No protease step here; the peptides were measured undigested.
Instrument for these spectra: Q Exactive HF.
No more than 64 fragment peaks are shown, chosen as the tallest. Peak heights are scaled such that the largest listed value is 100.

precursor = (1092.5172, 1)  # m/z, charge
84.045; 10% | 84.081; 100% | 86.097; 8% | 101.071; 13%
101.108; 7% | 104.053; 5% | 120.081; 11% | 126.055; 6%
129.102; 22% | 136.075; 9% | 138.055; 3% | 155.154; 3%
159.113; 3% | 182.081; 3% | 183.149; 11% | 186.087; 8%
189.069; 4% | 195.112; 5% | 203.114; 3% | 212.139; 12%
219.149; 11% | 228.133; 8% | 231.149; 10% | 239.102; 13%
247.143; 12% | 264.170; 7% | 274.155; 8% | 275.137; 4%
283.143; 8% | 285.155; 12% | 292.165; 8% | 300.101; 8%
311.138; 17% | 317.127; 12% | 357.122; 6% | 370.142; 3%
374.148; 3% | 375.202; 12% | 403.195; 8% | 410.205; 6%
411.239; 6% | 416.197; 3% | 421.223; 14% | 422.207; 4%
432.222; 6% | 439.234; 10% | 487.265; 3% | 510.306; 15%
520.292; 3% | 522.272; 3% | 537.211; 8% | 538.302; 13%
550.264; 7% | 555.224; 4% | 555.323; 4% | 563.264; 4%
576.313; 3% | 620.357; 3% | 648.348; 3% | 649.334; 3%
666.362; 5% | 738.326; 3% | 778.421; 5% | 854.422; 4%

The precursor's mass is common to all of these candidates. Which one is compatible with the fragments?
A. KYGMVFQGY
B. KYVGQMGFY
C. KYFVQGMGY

C, that is, KYFVQGMGY.

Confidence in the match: 99%
Peak labels: 182.081 y(1), 239.102 y(2), 370.142 y(3), 555.224 y(5), 292.165 b(2), 439.234 b(3), 538.302 b(4), 666.362 b(5), 854.422 b(7), 520.292 b(4)-18, 648.348 b(5)-18, 649.334 b(5)-17, 101.108 a(1), 264.170 a(2), 411.239 a(3), 510.306 a(4), 285.155 internal VQG, 317.127 internal QGM, 374.148 internal QGMG, 375.202 internal FVQ, 410.205 internal YFV, 416.197 internal VQGM, 432.222 internal FVQG, 84.045 imm(Q-17), 84.081 imm(K-17), 101.071 imm(Q), 104.053 imm(M), 120.081 imm(F), 136.075 imm(Y)